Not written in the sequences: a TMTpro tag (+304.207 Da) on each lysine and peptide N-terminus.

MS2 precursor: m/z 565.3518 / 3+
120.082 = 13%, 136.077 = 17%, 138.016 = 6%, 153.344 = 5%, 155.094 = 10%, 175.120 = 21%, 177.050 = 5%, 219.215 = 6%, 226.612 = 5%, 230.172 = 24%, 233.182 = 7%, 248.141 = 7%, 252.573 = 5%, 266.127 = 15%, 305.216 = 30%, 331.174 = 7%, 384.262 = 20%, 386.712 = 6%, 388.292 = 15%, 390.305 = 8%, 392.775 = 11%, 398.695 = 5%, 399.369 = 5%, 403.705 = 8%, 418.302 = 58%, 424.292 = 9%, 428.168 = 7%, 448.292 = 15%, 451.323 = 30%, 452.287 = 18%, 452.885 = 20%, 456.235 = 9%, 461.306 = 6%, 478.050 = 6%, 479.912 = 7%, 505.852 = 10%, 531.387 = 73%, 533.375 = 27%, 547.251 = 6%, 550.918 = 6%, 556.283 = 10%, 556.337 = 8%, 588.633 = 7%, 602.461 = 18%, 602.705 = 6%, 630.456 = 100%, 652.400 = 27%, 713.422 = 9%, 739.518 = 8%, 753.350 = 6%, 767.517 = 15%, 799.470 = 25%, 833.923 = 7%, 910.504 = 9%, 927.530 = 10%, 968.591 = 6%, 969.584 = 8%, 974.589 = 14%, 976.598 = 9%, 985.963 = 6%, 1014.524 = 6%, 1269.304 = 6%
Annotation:
m/z 451.323: y1 +K
m/z 652.400: y3 +SN
m/z 799.470: y4 +F
m/z 927.530: y5 +Q
m/z 418.302: b1 +L
m/z 531.387: b2 +L
m/z 630.456: b3 +V
m/z 767.517: b4 +H
m/z 384.262: b4++
m/z 448.292: b5++ +Q
m/z 910.504: y5-NH3
m/z 556.337: b7-H2O++
m/z 390.305: a1
m/z 602.461: a3
m/z 739.518: a4
m/z 266.127: int HQ
m/z 120.082: imm F
m/z 305.216: cleaved tag
Best hit: LLVHQFSNK
Assignment confidence: 99%
Molecular formula: C66[13C]14H130N16[15N]4O19
Theoretical neutral mass: 1693.0172 Da
Share of listed intensity explained: 54%
Bonds covered: 7 of 8
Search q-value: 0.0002
Taxon: Mus musculus
Measured neutral mass: 1693.034 Da
Order not fixed by the main ion series: S7-N8

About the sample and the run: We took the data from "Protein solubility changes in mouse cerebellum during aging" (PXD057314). Source organism: Mus musculus. Sample conditions: run type: fraction series; material: cerebellum; fraction: 42. Digestion protease: trypsin. How were the spectra acquired? On Orbitrap Exploris 480, using HCD.